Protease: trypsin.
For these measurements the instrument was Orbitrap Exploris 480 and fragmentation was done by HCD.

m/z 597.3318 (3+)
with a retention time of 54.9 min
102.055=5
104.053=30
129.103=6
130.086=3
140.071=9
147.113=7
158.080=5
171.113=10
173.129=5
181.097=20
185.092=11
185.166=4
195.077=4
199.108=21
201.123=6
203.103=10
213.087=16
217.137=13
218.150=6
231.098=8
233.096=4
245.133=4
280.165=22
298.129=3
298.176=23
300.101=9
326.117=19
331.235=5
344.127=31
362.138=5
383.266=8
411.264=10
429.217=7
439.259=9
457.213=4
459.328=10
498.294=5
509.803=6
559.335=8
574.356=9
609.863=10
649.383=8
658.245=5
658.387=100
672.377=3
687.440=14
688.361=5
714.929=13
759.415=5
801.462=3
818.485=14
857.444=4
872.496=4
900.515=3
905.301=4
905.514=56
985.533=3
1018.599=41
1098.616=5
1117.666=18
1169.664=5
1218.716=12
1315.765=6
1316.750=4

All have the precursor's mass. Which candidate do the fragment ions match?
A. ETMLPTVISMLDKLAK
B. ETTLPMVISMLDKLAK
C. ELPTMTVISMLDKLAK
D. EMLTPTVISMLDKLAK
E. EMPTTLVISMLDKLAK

A - ETMLPTVISMLDKLAK.

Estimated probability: 99%
Annotation: y1 147.11, y2 218.15, y3 331.24, y4 459.33, y5 574.36, y6 687.44, y7 818.49, y8 905.51, y9 1018.60, y9++ 509.80, y10 1117.67, y10++ 559.34, y11 1218.72, y11++ 609.86, y12 1315.77, y12++ 658.39, y13++ 714.93, b2 231.10, b3 362.14, y1-H2O 129.10, y1-NH3 130.09, y2-NH3 201.12, y12-H2O++ 649.38, b2-H2O 213.09, b3-H2O 344.13, b4-H2O 457.21, a1 102.06, a2 203.10, int PT-CO 171.11, int PT-H2O 181.10, int PT 199.11, int ML-CO 217.14, int TM 233.10, int ML 245.13, int PTV-H2O 280.17, int PTV 298.18, int LPTV 411.26, int PTVIS 498.29, immonium M 104.05